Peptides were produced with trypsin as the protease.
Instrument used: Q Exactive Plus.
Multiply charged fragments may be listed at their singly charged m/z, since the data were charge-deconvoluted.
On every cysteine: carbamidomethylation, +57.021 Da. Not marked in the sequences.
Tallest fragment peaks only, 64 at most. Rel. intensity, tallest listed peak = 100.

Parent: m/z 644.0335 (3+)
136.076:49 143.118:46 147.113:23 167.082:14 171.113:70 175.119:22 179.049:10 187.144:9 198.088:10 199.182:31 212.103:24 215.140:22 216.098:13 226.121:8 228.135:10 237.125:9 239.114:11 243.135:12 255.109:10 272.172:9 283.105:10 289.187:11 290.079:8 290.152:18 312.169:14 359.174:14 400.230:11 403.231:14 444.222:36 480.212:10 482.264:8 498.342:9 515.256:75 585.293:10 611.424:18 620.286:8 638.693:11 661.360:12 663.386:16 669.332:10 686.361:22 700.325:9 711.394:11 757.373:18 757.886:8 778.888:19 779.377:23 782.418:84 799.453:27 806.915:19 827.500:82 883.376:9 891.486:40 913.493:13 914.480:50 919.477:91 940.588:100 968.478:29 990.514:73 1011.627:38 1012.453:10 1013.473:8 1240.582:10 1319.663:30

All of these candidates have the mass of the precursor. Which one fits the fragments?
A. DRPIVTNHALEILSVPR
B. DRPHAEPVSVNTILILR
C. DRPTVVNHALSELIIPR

DRPTVVNHALSELIIPR (C). Count of matched b and y ions: 3 for A, 1 for B and 11 for C.

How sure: 99%
Identified fragments: y8 = 940.588, b8 = 919.477, b7 = 782.418, y7 = 827.500, b9 = 990.514, a8 = 891.486, y9 = 1011.627, b12 = 1319.663, y1 = 175.119, y5 = 611.424, b2-17 = 255.109, y4 = 498.342, y2 = 272.172